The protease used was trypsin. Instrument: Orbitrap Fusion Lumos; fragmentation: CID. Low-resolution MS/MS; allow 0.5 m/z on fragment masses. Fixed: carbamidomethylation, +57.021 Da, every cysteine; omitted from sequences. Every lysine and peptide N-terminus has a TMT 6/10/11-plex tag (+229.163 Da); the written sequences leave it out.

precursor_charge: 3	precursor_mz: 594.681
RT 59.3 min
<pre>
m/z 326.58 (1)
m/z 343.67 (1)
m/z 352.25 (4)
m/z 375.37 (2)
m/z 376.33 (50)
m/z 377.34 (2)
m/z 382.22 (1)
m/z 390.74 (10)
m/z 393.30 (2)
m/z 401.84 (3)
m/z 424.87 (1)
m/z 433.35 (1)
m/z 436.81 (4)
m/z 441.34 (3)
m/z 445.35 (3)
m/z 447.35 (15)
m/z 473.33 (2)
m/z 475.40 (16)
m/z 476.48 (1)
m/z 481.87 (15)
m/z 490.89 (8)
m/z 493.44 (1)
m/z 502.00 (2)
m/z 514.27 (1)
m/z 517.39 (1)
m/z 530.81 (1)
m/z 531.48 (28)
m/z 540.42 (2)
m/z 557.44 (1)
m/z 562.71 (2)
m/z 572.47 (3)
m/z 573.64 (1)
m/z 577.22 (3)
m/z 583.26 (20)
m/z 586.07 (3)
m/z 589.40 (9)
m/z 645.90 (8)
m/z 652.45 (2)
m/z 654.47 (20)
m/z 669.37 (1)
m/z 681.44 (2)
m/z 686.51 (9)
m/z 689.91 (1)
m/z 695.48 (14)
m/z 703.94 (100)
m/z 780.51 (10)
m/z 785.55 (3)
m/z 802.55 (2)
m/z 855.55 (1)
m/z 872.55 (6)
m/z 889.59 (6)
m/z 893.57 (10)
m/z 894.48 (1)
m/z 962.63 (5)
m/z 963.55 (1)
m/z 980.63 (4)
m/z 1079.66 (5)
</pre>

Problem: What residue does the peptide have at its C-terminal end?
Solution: Lysine, K.

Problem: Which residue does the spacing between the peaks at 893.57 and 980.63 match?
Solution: Gap of 87.06 observed, consistent with residue mass 87.03 for serine (S).

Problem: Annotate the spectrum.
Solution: 352.25 y(4)(2+), 376.33 y(1), 377.34 y(1) 13C, 390.74 b(5)(2+), 401.84 y(5)(2+), 441.34 b(2), 445.35 y(6)(2+), 447.35 b(6)(2+), 475.40 y(2), 476.48 y(2) 13C, 481.87 b(7)-H2O(2+), 490.89 b(7)(2+), 531.48 b(8)-H2O(2+), 540.42 b(8)(2+), 572.47 y(3)-NH3, 573.64 y(3)-NH3 13C, 589.40 y(3), 654.47 b(10)(2+), 686.51 y(4)-NH3, 703.94 b(11)(2+), 780.51 b(5), 785.55 y(5)-NH3, 802.55 y(5), 872.55 y(6)-NH3, 889.59 y(6), 893.57 b(6), 894.48 b(6) 13C, 962.63 b(7)-H2O, 980.63 b(7), 1079.66 b(8)

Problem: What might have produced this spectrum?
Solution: PNPNQISVNNVK
How sure: 0.99

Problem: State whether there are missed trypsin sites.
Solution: Count: 0.

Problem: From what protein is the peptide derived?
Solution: Metastasis-associated protein MTA1 (MTA1, Q13330), residues 362 to 373.